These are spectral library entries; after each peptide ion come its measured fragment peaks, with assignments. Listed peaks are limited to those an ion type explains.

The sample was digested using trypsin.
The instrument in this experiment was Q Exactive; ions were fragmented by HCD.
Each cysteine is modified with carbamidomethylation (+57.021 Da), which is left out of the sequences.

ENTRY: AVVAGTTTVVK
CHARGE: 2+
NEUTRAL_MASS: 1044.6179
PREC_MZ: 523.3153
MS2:
(74.061,4) immonium T,(84.081,7) immonium K-NH3,(101.071,3) int AG-CO,(129.065,4) int AG,(129.102,11) y1-H2O,(130.086,5) y1-NH3,(143.117,96) a2,(147.112,12) y1,(159.076,2) int GT,(171.112,100) b2,
(171.148,21) int VV-CO,(199.143,11) int VV,(201.123,3) int TV,(246.180,5) y2,(270.180,32) b3,(341.216,5) b4,(438.259,3) y9 2+,(446.292,3) y4,(648.393,6) y6,(705.410,55) y7,
(758.435,5) y8-H2O,(776.447,71) y8,(875.516,45) y9
Reliability: 99%

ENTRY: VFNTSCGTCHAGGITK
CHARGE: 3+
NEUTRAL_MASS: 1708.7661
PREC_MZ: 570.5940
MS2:
(120.081,100) immonium F,(129.102,47) y1-H2O,(130.086,12) y1-NH3,(147.112,26) y1,(201.122,15) y4-NH3 2+,(219.148,59) a2,(228.134,10) int GGI,(247.143,17) b2,(248.159,9) y2,(475.286,8) y5,
(531.252,8) b5-H2O,(581.257,13) y11 2+,(624.774,27) y12 2+,(666.290,8) y13-H2O 2+,(675.295,25) y13 2+,(723.808,22) y14-NH3 2+,(732.316,44) y14 2+,(805.854,18) y15 2+,(1001.485,12) y10
Reliability: 99%

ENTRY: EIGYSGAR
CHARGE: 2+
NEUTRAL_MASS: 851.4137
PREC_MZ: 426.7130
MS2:
(84.045,5) immonium E-H2O,(86.097,26) immonium L/I,(102.055,5) a1,(112.087,2) immonium R-NH3,(129.065,10) int GA,(136.075,77) immonium Y,(158.091,2) y1-NH3,(175.118,10) y1,(193.096,33) int GY-CO,(215.138,82) a2,
(216.097,1) int SGA,(221.091,7) int GY,(225.122,18) b2-H2O,(243.133,7) b2,(246.155,2) y2,(251.101,2) int YS,(277.141,3) y5 2+,(282.143,3) b3-H2O,(290.113,2) int GYS-H2O,(296.643,13) y6-H2O 2+,
(303.176,27) y3,(308.122,1) int GYS,(372.194,2) y4-H2O,(373.178,4) y4-NH3,(390.208,100) y4,(553.271,12) y5,(593.268,2) y6-NH3,(610.291,91) y6
Reliability: 99%

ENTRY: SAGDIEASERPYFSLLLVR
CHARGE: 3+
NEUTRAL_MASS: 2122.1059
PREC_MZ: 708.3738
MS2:
(159.076,32) b2,(173.127,4) int SL-CO,(175.118,13) y1,(199.179,4) int LL-CO,(201.122,8) int SL,(215.138,2) int IE-CO,(216.097,11) b3,(227.174,4) int LL,(229.118,4) int DI,(243.132,2) int IE,
(244.091,5) int AGD,(313.113,5) b4-H2O,(331.123,28) b4,(416.210,6) a5,(444.207,6) b5,(632.382,7) y10 2+,(696.898,6) y11 2+,(700.467,4) y6,(740.418,23) y12 2+,(775.933,58) y13 2+,
(831.447,12) y14-H2O 2+,(840.455,100) y14 2+,(896.997,40) y15 2+,(954.510,17) y16 2+,(974.010,5) y17-H2O 2+,(983.021,96) y17 2+,(1107.641,6) y9
Reliability: 99%

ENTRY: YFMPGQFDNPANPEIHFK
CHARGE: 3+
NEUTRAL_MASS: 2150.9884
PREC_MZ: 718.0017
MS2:
(169.096,2) int PA,(227.101,2) int PE,(283.142,100) a2,(294.180,7) y2,(311.137,73) b2,(377.144,2) int FDN,(385.712,9) y6 2+,(414.181,3) a3,(430.207,5) int PGQF,(431.239,18) y3,
(442.176,4) b3,(442.735,2) y7 2+,(477.244,3) int PEIH,(526.778,6) y9 2+,(544.321,7) y4,(545.234,20) int PGQFD,(659.274,17) int PGQFDN,(673.368,3) y5,(724.306,3) b6,(770.416,46) y6,
(807.387,3) y14 2+,(846.907,3) y15-H2O 2+,(847.399,8) y15-NH3 2+,(855.911,49) y15 2+,(867.434,4) y7-NH3,(884.458,25) y7,(912.918,2) y16-NH3 2+,(913.417,3) y16-NH3 2+ M+1,(921.432,13) y16 2+,(955.497,5) y8,
(1035.516,2) y9-NH3,(1052.547,23) y9,(1083.420,2) b9-NH3,(1100.445,8) b9,(1166.587,10) y10,(1281.610,7) y11,(1428.682,4) y12
Reliability: 99%